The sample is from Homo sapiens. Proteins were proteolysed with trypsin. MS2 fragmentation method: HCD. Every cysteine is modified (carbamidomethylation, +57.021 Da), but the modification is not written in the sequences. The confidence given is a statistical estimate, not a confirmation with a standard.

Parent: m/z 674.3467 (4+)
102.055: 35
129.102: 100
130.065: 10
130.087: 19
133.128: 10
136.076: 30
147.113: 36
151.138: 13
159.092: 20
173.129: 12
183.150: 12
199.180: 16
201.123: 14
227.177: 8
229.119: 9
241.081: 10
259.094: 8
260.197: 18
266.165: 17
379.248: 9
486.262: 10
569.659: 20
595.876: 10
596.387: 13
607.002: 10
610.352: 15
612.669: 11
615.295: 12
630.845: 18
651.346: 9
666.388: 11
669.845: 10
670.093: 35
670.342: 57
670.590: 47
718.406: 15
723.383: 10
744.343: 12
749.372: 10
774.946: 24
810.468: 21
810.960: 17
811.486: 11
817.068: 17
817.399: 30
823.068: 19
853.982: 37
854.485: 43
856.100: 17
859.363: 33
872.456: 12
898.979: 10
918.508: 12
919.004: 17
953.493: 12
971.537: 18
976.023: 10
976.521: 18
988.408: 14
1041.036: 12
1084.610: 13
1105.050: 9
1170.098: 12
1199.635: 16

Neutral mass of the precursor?
2693.358 Da, found by subtracting 1.00728 from the m/z and multiplying the difference by 4.

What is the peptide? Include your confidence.
KVEEEEDESALKRSELVNWYLK (99%)

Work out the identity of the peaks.
| m/z | ion |
|---|---|
| 102.055 | immonium E |
| 129.102 | y1-H2O |
| 130.087 | y1-NH3 |
| 136.076 | immonium Y |
| 147.113 | y1 |
| 159.092 | immonium W |
| 260.197 | y2 |
| 486.262 | b4 |
| 569.659 | y14 3+ |
| 612.669 | y15 3+ |
| 615.295 | b5 |
| 669.845 | prec-H2O 4+ |
| 670.093 | prec-NH3 4+ |
| 670.342 | prec-NH3 4+ M+1 |
| 670.590 | prec-NH3 4+ M+2 |
| 718.406 | y11 2+ |
| 723.383 | y5 |
| 744.343 | b6 |
| 774.946 | y12 2+ |
| 810.468 | y13 2+ |
| 823.068 | y20 3+ |
| 853.982 | y14 2+ |
| 854.485 | y14 2+ M+1 |
| 856.100 | y21 3+ |
| 859.363 | b7 |
| 918.508 | y15 2+ |
| 919.004 | y15 2+ M+1 |
| 976.023 | y16 2+ |
| 976.521 | y16 2+ M+1 |
| 988.408 | b8 |
| 1105.050 | y18 2+ |

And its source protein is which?
DNA replication licensing factor MCM6 (MCM6, Q14566), residues 733 to 754.

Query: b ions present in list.
b4, b5, b6, b7 and b8.

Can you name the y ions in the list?
y1, y2, y5, y11, y12, y13, y14, y15, y16, y18, y20 and y21.